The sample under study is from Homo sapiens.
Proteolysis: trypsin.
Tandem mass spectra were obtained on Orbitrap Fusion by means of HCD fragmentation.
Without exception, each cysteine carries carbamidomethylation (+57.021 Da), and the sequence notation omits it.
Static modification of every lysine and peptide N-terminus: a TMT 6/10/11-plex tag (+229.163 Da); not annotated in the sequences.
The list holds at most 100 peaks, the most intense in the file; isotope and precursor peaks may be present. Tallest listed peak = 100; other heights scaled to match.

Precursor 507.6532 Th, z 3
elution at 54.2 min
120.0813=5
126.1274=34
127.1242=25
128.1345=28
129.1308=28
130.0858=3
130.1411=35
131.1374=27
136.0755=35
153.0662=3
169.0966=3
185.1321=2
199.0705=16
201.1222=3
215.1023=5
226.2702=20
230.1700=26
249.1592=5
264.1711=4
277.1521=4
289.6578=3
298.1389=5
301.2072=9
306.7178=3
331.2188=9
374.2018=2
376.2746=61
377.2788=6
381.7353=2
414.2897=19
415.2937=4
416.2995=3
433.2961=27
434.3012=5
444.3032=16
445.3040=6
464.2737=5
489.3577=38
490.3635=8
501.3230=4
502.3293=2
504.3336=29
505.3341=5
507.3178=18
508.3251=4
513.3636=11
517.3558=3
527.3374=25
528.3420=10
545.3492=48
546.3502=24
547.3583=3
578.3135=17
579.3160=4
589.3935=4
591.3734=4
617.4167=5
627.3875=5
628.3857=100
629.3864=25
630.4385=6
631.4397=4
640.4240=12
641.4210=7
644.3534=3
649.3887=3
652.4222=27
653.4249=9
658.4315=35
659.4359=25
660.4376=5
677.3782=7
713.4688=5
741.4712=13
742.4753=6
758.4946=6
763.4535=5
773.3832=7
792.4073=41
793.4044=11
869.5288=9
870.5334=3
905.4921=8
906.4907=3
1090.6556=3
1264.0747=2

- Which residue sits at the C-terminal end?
  That is lysine (K).

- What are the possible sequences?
  ALVDLQYIK [firm, 99%]

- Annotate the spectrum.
  b4 = 628.39 | y1 = 376.27 | y2 = 489.36 | tag reporter = 130.14 | imm. Y = 136.08 | tag reporter = 126.13 | tag reporter = 128.13 | tag reporter = 129.13 | tag reporter = 131.14 | y3 = 652.42 | cleaved tag = 230.17 | tag reporter = 127.12 | b4 isotope = 629.39 | b2 = 414.29 | b5 = 741.47 | b3 = 513.36 | y3 isotope = 653.42 | b6 = 869.53 | b1 = 301.21 | y2 isotope = 490.36 | y1 isotope = 377.28 | b5 isotope = 742.48 | y4-NH3 = 763.45 | VD internal = 215.10 | YI-CO internal = 249.16 | YI internal = 277.15 | b2 isotope = 415.29 | b6 isotope = 870.53

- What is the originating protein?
  Metal transporter CNNM4 (CNNM4, Q6P4Q7), residues 702 to 710.

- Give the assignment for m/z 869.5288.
  The annotation at m/z 869.5288 is b6, which stands for the first 6 residues (ALVDLQ), charge 1+.

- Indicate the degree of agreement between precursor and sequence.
  Expected m/z 507.6533; deviation -0.1 ppm.

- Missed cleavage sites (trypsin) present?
  None.